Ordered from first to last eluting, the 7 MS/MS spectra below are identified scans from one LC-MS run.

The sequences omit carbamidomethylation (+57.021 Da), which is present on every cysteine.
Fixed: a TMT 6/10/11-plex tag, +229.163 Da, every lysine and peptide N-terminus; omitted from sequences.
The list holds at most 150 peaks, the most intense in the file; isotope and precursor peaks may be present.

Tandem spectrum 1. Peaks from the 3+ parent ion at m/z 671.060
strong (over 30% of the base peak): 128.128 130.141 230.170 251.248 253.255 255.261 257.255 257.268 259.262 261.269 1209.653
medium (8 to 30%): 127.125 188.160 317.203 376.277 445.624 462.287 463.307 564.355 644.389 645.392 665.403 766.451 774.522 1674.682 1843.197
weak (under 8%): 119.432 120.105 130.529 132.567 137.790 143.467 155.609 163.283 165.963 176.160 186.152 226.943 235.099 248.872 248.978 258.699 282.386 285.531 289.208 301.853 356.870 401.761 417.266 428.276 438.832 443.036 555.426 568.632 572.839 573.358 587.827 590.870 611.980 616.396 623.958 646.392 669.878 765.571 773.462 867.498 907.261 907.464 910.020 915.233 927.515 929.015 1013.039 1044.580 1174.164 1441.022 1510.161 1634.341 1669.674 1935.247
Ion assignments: {"376.277": "y1", "463.307": "y2", "564.355": "y3", "665.403": "y4", "766.451": "y5", "867.498": "y6", "1209.653": "y10", "317.203": "b1", "401.761": "b3++", "572.839": "b7++", "289.208": "a1", "417.266": "a2", "774.522": "a3", "230.170": "intact tag", "127.125": "reporter ion", "128.128": "reporter ion", "130.141": "reporter ion"}
Leading candidate: SQKPTGSTTTTSK (prob. 90%)
Mods: only the fixed ones
Theoretical neutral mass: 2010.1566 Da
Bond coverage: 8 of 12
Order not shown by the fragments: Q2-K3, P4-S7

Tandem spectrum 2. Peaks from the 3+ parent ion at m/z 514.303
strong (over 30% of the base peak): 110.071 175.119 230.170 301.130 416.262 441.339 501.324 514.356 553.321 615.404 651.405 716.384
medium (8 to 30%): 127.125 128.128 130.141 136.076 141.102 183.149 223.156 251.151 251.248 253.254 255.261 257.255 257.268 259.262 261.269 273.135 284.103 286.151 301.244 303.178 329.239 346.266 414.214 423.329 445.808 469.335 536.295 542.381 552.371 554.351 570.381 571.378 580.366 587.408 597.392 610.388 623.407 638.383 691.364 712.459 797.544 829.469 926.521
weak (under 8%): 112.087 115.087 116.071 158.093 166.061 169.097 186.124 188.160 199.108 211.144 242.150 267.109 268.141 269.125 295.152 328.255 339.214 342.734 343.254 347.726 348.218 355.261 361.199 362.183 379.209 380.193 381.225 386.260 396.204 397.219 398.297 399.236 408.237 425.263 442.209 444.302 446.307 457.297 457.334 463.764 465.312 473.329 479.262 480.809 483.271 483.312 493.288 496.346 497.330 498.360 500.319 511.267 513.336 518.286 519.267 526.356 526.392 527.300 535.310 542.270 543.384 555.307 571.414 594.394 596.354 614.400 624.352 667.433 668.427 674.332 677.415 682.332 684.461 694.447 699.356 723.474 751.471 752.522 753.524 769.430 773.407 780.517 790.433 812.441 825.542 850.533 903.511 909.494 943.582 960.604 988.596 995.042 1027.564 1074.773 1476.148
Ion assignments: {"175.119": "y1", "425.263": "y3", "691.364": "y5", "790.433": "y6", "903.511": "y7", "343.254": "b1", "444.302": "b2", "501.324": "b3", "638.383": "b4", "751.471": "b5", "850.533": "b6", "158.093": "y1-NH3", "295.152": "y2-NH3", "408.237": "y3-NH3", "536.295": "y4-H2O", "674.332": "y5-NH3", "773.407": "y6-NH3", "483.312": "b3-H2O", "473.329": "a3", "610.388": "a4", "723.474": "a5", "110.071": "Imm-H", "112.087": "Imm-R-NH3", "230.170": "intact tag", "127.125": "reporter ion", "128.128": "reporter ion", "130.141": "reporter ion"}
Leading candidate: ITGHLVHELHR (prob. 99%)
Mods: only the fixed ones
Theoretical neutral mass: 1539.8837 Da
Bond coverage: 8 of 10
Order not shown by the fragments: H7-E8, L9-H10

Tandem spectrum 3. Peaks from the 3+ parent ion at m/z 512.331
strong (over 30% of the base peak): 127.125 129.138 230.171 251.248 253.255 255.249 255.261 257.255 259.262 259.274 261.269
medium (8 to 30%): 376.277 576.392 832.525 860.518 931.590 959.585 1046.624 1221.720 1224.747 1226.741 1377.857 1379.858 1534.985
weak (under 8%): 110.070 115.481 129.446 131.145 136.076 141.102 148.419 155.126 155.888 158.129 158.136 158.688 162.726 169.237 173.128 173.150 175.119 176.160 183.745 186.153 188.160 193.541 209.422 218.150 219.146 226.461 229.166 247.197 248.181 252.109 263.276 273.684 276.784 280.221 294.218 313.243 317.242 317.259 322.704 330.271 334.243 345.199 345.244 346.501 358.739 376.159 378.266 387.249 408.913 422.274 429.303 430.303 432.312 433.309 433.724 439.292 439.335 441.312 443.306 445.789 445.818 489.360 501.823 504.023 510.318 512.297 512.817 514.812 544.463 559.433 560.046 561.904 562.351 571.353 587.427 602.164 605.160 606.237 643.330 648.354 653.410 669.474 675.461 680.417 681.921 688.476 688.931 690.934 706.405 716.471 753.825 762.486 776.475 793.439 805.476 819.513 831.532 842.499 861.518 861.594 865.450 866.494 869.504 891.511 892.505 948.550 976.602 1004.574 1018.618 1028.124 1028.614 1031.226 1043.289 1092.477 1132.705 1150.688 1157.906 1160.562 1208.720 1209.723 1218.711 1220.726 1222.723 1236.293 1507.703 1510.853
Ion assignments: {"376.277": "y1", "489.360": "y2", "576.392": "y3", "675.461": "y4", "762.486": "y5", "819.513": "y6", "948.550": "y7", "587.427": "b1", "294.218": "b1++", "716.471": "b2", "358.739": "b2++", "387.249": "b3++", "860.518": "b4", "959.585": "b5", "1046.624": "b6", "514.812": "b6-H2O++", "571.353": "b7-H2O++", "559.433": "a1", "688.476": "a2", "832.525": "a4", "1534.985": "prec", "230.171": "intact tag", "127.125": "reporter ion", "129.138": "reporter ion", "131.145": "reporter ion", "861.518": "b4 iso1"}
Leading candidate: KEGSVSLK (prob. 90%)
Mods: only the fixed ones
Theoretical neutral mass: 1533.9699 Da
Bond coverage: 7 of 7
Order not shown by the fragments: none

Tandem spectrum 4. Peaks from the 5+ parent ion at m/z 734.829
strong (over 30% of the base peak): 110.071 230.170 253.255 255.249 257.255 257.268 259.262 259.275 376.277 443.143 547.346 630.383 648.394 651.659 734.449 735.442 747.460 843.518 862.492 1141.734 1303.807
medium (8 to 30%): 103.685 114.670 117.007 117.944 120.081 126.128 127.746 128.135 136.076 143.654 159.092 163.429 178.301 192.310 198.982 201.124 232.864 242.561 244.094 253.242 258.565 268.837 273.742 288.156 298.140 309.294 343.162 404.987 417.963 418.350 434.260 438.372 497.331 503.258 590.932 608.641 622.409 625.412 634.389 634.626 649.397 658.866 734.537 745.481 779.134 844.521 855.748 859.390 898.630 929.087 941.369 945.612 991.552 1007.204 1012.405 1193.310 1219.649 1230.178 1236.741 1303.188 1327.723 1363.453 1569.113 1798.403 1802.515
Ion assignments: {"376.277": "y1", "945.612": "y4", "1141.734": "y6", "434.260": "b2", "547.346": "b3", "648.394": "b4", "747.460": "b5", "862.492": "b6", "630.383": "b4-H2O", "343.162": "int. VDQ", "443.143": "int. PDDD", "120.081": "Imm-F", "230.170": "intact tag", "126.128": "reporter ion", "128.135": "reporter ion", "649.397": "b4 iso1"}
Leading candidate: GFITVDQLDSLVPDDDVLKPVPDKK (prob. 90%)
Mods: only the fixed ones
Theoretical neutral mass: 3669.1052 Da
Bond coverage: 8 of 24
Order not shown by the fragments: G1-F2, Q7-K19, P20-V21, P22-K24

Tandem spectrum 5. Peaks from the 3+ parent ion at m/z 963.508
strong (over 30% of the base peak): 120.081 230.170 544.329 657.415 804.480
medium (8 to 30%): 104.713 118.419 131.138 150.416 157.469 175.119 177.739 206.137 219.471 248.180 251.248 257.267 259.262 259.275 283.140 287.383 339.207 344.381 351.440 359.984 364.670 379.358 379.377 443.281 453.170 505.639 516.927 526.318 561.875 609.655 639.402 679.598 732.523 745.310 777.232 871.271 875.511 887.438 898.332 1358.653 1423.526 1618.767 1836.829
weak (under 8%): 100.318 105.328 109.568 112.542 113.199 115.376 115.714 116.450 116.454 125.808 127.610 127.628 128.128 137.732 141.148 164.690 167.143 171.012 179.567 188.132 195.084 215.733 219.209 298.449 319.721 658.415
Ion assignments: {"175.119": "y1", "887.438": "y7", "1358.653": "y12", "443.281": "b3", "544.329": "b4", "657.415": "b5", "804.480": "b6", "875.511": "b7", "526.318": "b4-H2O", "639.402": "b5-H2O", "120.081": "Imm-F", "230.170": "intact tag", "128.128": "reporter ion", "131.138": "reporter ion", "658.415": "b5 iso1"}
Leading candidate: AAATLFATPPTSTAGEALTHFLEADR (prob. 90%)
Mods: only the fixed ones
Theoretical neutral mass: 2887.4919 Da
Bond coverage: 8 of 25
Order not shown by the fragments: A1-A3, T8-A14, G15-T19, H20-D25

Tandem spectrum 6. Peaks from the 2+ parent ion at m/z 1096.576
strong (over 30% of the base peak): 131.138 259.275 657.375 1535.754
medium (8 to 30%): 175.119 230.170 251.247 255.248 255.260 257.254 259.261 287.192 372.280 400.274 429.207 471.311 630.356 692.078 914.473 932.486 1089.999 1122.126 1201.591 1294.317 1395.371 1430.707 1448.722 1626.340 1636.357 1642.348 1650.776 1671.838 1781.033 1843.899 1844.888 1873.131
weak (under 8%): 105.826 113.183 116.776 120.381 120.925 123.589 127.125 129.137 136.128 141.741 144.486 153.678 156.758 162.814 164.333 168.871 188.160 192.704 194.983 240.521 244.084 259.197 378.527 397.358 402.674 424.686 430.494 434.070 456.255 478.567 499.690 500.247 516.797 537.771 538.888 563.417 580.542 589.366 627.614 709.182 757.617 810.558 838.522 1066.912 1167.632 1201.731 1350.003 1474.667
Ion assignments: {"175.119": "y1", "630.356": "y6", "1448.722": "y14", "1535.754": "y15", "287.192": "b1", "400.274": "b2", "471.311": "b3", "657.375": "b5", "932.486": "b8", "429.207": "y4-NH3", "500.247": "y5-NH3", "914.473": "b8-H2O", "259.197": "a1", "372.280": "a2", "230.170": "intact tag", "127.125": "reporter ion", "129.137": "reporter ion", "131.138": "reporter ion"}
Leading candidate: GLAADSSTISAVMELAVGDR (prob. 90%)
Mods: only the fixed ones
Theoretical neutral mass: 2191.1357 Da
Bond coverage: 8 of 19
Order not shown by the fragments: A4-D5, S7-T8, I9-E14, L15-D19

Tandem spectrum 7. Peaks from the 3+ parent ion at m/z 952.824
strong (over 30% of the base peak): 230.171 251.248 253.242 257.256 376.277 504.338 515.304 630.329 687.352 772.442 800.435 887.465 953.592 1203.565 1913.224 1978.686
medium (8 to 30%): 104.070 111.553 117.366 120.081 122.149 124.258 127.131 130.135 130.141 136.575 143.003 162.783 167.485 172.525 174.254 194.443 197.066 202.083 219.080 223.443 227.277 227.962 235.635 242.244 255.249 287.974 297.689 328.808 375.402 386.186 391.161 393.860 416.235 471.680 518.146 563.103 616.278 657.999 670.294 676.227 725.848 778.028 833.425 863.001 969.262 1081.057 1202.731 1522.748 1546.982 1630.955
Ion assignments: {"376.277": "y1", "504.338": "y2", "416.235": "b2", "515.304": "b3", "630.329": "b4", "687.352": "b5", "800.435": "b6", "887.465": "b7", "1203.565": "b10", "772.442": "a6", "391.161": "int. FQD", "120.081": "Imm-F", "230.171": "intact tag", "127.131": "reporter ion", "130.135": "reporter ion", "130.141": "reporter ion"}
Leading candidate: ADVDGLSNSDMIGLFQDMLTQK (prob. 90%)
Mods: only the fixed ones
Theoretical neutral mass: 2855.4451 Da
Bond coverage: 9 of 21
Order not shown by the fragments: A1-D2, N8-D10, M11-T20

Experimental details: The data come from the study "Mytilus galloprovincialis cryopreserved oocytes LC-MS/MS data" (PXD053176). The sample comes from Mytilus galloprovincialis. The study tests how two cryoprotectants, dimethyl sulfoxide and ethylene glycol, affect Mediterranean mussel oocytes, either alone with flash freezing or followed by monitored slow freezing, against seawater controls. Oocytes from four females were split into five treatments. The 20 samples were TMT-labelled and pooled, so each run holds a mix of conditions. Conditions of this sample: material: oocytes; multiplexed conditions: seawater control, DMSO 1.5 M, ethylene glycol 1.5 M, each cryoprotectant with flash freezing or monitored slow freezing; fraction: 6. Digestion: trypsin. These spectra were measured on LTQ Orbitrap Elite.